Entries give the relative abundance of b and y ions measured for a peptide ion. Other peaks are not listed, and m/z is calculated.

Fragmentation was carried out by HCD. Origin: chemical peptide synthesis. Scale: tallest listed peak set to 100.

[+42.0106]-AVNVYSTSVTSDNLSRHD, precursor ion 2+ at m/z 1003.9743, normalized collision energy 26
213.123 | 11 <b2>;
271.104 | 12 <y2>;
327.166 | 71 <b3>;
426.235 | 100 <b4>;
514.237 | 10 <y4>;
589.298 | 30 <b5>;
627.321 | 8 <y5>;
676.330 | 11 <b6>;
709.829 | 10 <y13++>;
741.364 | 23 <y6>;
791.361 | 26 <y14++>;
840.895 | 10 <y15++>;
897.916 | 18 <y16++>;
937.456 | 20 <b17++>;
943.423 | 16 <y8>;
947.451 | 25 <y17++>;
1044.470 | 41 <y9>;
1143.539 | 15 <y10>;
1230.571 | 29 <y11>;
1331.619 | 22 <y12>;
1418.651 | 33 <y13>;
1581.714 | 23 <y14>

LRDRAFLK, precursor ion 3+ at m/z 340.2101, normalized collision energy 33
147.113 | 36 <y1>;
260.197 | 6 <y2>;
270.192 | 8 <b2>;
271.164 | 100 <b4++>;
306.682 | 75 <b5++>;
375.219 | 6 <y6++>;
380.217 | 89 <b6++>;
385.219 | 17 <b3>;
436.759 | 8 <b7++>;
612.358 | 6 <b5>;
759.426 | 17 <b6>

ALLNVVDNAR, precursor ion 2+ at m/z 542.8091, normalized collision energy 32
175.119 | 7 <y1>;
185.128 | 56 <b2>;
246.156 | 3 <y2>;
298.213 | 10 <b3>;
360.199 | 25 <y3>;
412.255 | 7 <b4>;
450.749 | 1 <y8++>;
475.226 | 36 <y4>;
511.324 | 5 <b5>;
574.294 | 100 <y5>;
673.363 | 47 <y6>;
787.406 | 90 <y7>;
900.490 | 41 <y8>